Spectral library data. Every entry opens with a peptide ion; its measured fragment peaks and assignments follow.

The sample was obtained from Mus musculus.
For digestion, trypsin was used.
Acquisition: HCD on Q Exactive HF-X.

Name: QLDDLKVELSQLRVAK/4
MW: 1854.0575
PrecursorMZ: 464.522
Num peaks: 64
129.0655 83
129.1022 999 y1-H2O
130.0862 209 y1-NH3
147.1126 210 y1
187.1075 231
196.1440 152
197.1282 795
201.1231 287 y2-NH3
214.1547 136 a2
215.1383 139
218.1501 82 y2
224.1388 82 b2-H2O
225.1232 166 b2-NH3
229.1179 246 internal-LD
231.0608 97 internal-DD
242.1859 101 internal-LK
339.1646 99 b3-H2O
340.1477 79 b3-NH3
343.0146 86
344.1445 71 internal-LDD
359.0274 103
360.0285 135
361.0257 663
401.2502 223 y7^2+
418.5912 67
424.2660 107 y11^3+
431.0865 539
433.2386 78
447.1181 83
454.1918 649 b4-H2O
455.1816 261 b4-NH3
457.7916 276 y8^2+
460.0184 155 prec-H2O^4+
460.2679 166 prec-NH3^4+
461.9601 245 y12^3+
462.6270 74
473.3171 122 y4
500.3026 107 y13^3+
513.3078 174 y9-H2O^2+
522.3148 365 y9^2+
532.9723 70
538.6445 288 y14^3+
540.2836 167
562.8448 62 y10-H2O^2+
567.2740 169 b5-H2O
568.2679 66
571.3083 62 b10^2+
571.8477 662 y10^2+
586.4050 239 y5
589.8206 246
635.8936 269 y11^2+
655.3884 63
673.4015 65
695.3728 71 b6-H2O
697.4417 64
714.4595 182 y6
784.4661 68 y7-NH3
795.4257 67 b7-NH3
801.4928 446 y7
897.5224 74
914.5756 199 y8
924.4660 73 b8-NH3
996.5825 67
1043.6207 119 y9
How sure: 99%

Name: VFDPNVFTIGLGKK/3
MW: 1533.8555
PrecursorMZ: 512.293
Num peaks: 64
110.0712 63
120.0807 999 immonium F
129.1021 218 y1-H2O
130.0860 55 y1-NH3
136.0755 37
147.1128 110 y1
162.0907 46
167.0811 34
171.1122 38 internal-IG
183.1487 46
184.1077 37 internal-PN-CO
185.0916 61 internal-DP-CO
186.1230 155 internal-GK
187.1440 66 internal-TI-CO
189.0867 37
207.1124 140
212.1023 283 internal-PN
213.0863 59 internal-DP
215.1388 62 internal-TI
216.4030 38
216.4285 120
219.1484 393 a2
235.1070 97 internal-FD-CO
247.1441 116 b2
263.1023 59 internal-FD
275.2070 36 y2
283.1757 36
302.8172 65
311.1697 177 internal-PNV
327.1299 151 internal-DPN
332.2294 77 y3
362.1705 64 b3
396.2173 257
398.2030 64
416.2981 34
426.1952 88 internal-DPNV
445.3145 52 y4
462.2554 41
484.2972 157
502.3351 276 y5
540.7385 37
541.2521 41
573.2661 117 b5
578.3430 35 y11-H2O^2+
578.8389 73 y11-NH3^2+
587.3518 351 y11^2+
588.3643 35
597.2842 60
602.3486 48
615.4158 173 y6
616.3311 34
644.3772 35
644.8649 54 y12^2+
645.8111 58
646.3127 61
672.3337 99 b6
694.3786 86
716.4644 297 y7
791.4271 180
845.5190 46 y8-H2O
863.5313 426 y8
962.6055 154 y9
1076.6396 81 y10
1173.6730 50
How sure: 99%

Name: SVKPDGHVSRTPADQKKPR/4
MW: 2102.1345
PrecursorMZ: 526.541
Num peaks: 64
159.1129 270 a2
175.1189 31 y1
187.1076 34 b2
217.3889 74
272.1714 61 y2
319.7086 140
320.2011 148 y5-NH3^2+
328.7129 48 y5^2+
400.2655 79 y3
414.1833 90
447.7039 30
453.7008 134
462.2534 28
462.7083 610
470.7640 180
475.7584 44
476.0071 46
480.0166 99 y17^4+
480.2664 95 internal-HVSR
498.7622 63
502.7472 115
503.2407 86
505.5227 32
508.7435 84
509.2403 130
509.7339 86
511.7509 198
514.7599 56
517.7510 999
518.7396 139
521.5200 30
522.2780 41 prec-NH3^4+
522.5377 32
528.3598 45 y4
564.6360 87 y15^3+
567.2726 65 b6-NH3
568.2466 29
590.9852 79
591.3163 105
596.9875 693 y16^3+
601.3280 44
631.3120 52
631.8176 64
633.6771 38
634.0134 70
639.6852 294 y17^3+
642.3629 162 y11^2+
656.4216 73 y5
691.8968 129 y12^2+
724.3620 52 b14^2+
760.4134 34
788.9357 73 y14^2+
811.3215 33
843.4591 32
846.4458 73 y15^2+
846.9602 59
894.9742 64 y16^2+
895.4612 30
924.4091 97
925.3950 32
1014.5598 92
1015.5466 43
1133.5519 67
1134.5327 31
How sure: 99%

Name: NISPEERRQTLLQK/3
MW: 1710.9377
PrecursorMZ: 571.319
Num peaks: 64
120.0806 58
129.1021 776 y1-H2O
130.0863 160 y1-NH3
141.1016 71
147.1127 237 y1
155.0805 49
155.1173 119
175.1184 63
183.1125 96 internal-IS-H2O
186.1229 87
200.1392 728 a2
201.1224 46 internal-IS
217.5646 85
217.5903 54
218.1488 73
219.1119 44
226.1173 78
228.1341 143 b2
258.1447 80 y2-NH3
270.1087 53
283.1752 103
315.1647 65 b3
331.2354 55
412.2179 62 b4
498.6107 45
518.8189 49
521.8281 127 y8^2+
527.2432 81
533.2987 46
536.6331 177
546.2847 53
554.2977 44
559.9635 72
560.3009 101
565.6381 86 prec-NH3^3+
565.9761 102 prec-NH3^3+ isotope
586.3441 45 y9^2+
669.8616 62
678.8680 165
689.3750 47
690.3882 48 y11-H2O^2+
690.8819 58 y11-NH3^2+
691.3879 67 y11-NH3^2+ isotope
699.3995 300 y11^2+
699.8925 156
705.3966 68
719.3896 100 b12^2+
733.9034 60 y12-H2O^2+
734.4031 233 y12-NH3^2+
734.8937 148
742.7687 51
742.9124 999 y12^2+
761.4185 48
769.4194 79
769.9165 89
775.4103 49
783.4222 212 b13^2+
792.4243 82
799.4574 72 y13^2+
799.9480 75
804.4414 94
809.3680 49 b7-NH3
826.4014 103 b7
1029.5208 53
How sure: 99%